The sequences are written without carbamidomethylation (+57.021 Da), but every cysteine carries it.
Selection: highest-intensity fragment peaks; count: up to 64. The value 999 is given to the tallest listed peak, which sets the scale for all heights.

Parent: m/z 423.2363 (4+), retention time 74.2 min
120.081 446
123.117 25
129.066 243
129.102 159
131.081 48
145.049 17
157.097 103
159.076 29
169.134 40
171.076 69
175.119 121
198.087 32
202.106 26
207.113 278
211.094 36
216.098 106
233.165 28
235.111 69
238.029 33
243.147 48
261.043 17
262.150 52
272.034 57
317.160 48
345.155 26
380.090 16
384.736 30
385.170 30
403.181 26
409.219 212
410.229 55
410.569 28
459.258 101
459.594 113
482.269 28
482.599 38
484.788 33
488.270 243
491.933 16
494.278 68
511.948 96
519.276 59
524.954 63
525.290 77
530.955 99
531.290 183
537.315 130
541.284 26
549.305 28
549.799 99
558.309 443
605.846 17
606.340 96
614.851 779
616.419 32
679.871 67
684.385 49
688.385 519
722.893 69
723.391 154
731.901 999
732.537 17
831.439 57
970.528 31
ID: VGASFLQRFFKFSR (0.99)
Modified residues: none
Elemental formula: C81H120N22O18
Calculated mass: 1688.9151 Da
Precursor error: +0.6 ppm
Matched intensity: 80%
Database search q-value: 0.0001
Taxon: Mus musculus
Precursor neutral mass: 1688.916 Da
Stretches of unproven order: R8-F9
Peak labels: 120.081 [immonium F], 129.066 [int GA], 129.102 [a2], 131.081 [int AS-CO], 157.097 [b2], 159.076 [int AS], 175.119 [y1], 198.087 [int GAS-H2O], 216.098 [int GAS], 262.150 [y2], 409.219 [y3], 459.258 [y10³⁺], 459.594 [y10³⁺+i], 488.270 [y11³⁺], 494.278 [y7²⁺], 511.948 [y12³⁺], 530.955 [y13³⁺], 531.290 [y13³⁺+i], 537.315 [y4], 549.305 [y8-H2O²⁺], 549.799 [y8-NH3²⁺], 558.309 [y8²⁺], 605.846 [y9-H2O²⁺], 606.340 [y9-NH3²⁺], 614.851 [y9²⁺], 679.871 [y10-NH3²⁺], 684.385 [y5], 688.385 [y10²⁺], 722.893 [y11-H2O²⁺], 723.391 [y11-NH3²⁺], 731.901 [y11²⁺], 970.528 [y7-NH3]

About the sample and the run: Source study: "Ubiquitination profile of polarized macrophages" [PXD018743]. This one is from Mus musculus. Conditions of this sample: material: macrophages; treatment: lipopolysaccharide; extract: K-ε-GG ubiquitin remnant peptide enrichment. Proteins were proteolysed with trypsin. Spectra from Q Exactive, fragmentation method HCD.